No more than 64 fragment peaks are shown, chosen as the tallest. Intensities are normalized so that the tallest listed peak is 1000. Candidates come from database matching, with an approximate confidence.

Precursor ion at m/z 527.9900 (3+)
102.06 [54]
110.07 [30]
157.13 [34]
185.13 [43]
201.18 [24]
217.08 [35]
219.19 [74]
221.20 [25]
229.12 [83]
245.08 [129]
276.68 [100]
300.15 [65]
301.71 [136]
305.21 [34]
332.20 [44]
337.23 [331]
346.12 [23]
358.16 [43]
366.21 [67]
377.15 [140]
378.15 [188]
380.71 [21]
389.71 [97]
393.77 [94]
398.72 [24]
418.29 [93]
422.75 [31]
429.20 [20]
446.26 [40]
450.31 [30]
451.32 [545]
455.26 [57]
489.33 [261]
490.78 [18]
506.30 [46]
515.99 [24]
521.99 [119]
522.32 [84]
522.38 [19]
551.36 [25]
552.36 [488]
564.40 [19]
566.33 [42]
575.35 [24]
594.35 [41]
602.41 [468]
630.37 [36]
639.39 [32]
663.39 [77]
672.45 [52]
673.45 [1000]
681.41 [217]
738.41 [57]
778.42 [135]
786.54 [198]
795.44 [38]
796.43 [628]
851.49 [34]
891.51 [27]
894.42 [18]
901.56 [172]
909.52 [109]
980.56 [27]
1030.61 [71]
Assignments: 451.32: y1, 552.36: y2, 276.68: y2++, 681.41: y3, 796.43: y4, 398.72: y4++, 909.52: y5, 455.26: y5++, 980.56: y6, 490.78: y6++, 418.29: b1, 489.33: b2, 602.41: b3, 673.45: b4, 786.54: b5, 901.56: b6, 1030.61: b7, 663.39: y3-H2O, 332.20: y3-H2O++, 778.42: y4-H2O, 389.71: y4-H2O++, 891.51: y5-H2O, 446.26: y5-H2O++, 521.99: prec-H2O+++, 522.32: prec-NH3+++, 157.13: internal AL-CO, 185.13: internal AL, 217.08: internal DE-CO, 229.12: internal ID, 245.08: internal DE, 300.15: internal AID, 346.12: internal DET, 358.16: internal IDE, 429.20: internal AIDE, 102.06: E immonium, 305.21: intact tag
What it could be:
#1 [+304.2054]-LALAIDETK[+304.2054] [almost certain]
Mods: an iTRAQ 8-plex tag on the N-terminus and an iTRAQ 8-plex tag on K9
Chemical formula: C57[13C]14H124N16[15N]2O21
Error: -7.4 ppm
Explained intensity: 77%
Backbone bonds with an ion: 8 of 8
Protein's organism: Phaeodactylum tricornutum

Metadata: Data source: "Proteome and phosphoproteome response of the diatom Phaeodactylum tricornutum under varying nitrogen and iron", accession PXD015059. Taxonomy: Phaeodactylum tricornutum. Digestion: trypsin. The spectra were recorded on LTQ Orbitrap Velos.